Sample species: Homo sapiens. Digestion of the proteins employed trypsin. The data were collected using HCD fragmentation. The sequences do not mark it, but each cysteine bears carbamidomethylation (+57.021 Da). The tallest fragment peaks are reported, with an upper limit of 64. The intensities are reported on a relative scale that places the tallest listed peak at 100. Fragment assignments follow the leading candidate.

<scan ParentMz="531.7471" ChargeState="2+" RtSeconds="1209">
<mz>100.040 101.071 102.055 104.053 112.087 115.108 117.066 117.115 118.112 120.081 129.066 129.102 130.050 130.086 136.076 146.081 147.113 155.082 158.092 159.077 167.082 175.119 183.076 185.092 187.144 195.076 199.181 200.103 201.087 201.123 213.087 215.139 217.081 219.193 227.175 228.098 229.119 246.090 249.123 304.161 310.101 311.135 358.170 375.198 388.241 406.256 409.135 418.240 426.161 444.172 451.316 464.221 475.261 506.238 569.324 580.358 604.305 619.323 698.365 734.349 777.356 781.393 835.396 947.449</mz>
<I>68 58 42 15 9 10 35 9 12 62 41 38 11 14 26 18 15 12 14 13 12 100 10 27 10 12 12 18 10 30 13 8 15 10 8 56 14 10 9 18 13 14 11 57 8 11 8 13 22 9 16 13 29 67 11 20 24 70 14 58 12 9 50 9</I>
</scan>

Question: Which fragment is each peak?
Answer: y1+ +R (175.119); y2+ +E (304.161); y3+ +A (375.198); y4+ +M (506.238); y5+ +L (619.323); y6+ +D (734.349); y7+ +T (835.396); b1+ +(+42.01)-G (100.040); b2+ +Q (228.098); b4+ +TD (444.172); y1-NH3+ (158.092); y3-NH3+ (358.170); b3-H2O+ (311.135); b4-H2O+ (426.161); a2+ (200.103); internal AE-H2O (183.076); internal AE (201.087); internal DL-CO (201.123); internal TD (217.081); internal DL (229.119); immonium Q (101.071); immonium E (102.055); immonium M (104.053); immonium R-NH3 (112.087)

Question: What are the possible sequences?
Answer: (+42.01)-GQTDLMAER
Match confidence: 99%
Other candidates: -

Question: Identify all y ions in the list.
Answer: y1, y2, y3, y4, y5, y6 and y7.